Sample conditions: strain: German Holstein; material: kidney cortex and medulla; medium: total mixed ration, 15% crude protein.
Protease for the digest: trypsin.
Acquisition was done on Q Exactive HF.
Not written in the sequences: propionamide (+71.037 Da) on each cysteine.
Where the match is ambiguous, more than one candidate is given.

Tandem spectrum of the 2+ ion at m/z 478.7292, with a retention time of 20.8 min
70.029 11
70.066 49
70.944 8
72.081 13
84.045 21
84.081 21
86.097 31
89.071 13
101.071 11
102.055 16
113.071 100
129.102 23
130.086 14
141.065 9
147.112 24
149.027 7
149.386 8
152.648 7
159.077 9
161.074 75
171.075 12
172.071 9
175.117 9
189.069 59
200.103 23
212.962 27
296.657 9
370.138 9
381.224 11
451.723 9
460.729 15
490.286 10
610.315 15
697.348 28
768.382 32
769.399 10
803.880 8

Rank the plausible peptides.
GMASTSFQK
Match confidence: 99%

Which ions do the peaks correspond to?
84.045 Q-NH3 immonium, 84.081 K-NH3 immonium, 101.071 Q immonium, 129.102 y1-H2O, 130.086 y1-NH3, 147.112 y1, 161.074 a2, 189.069 b2, 296.657 y5-H2O 2+, 610.315 y5, 697.348 y6, 768.382 y7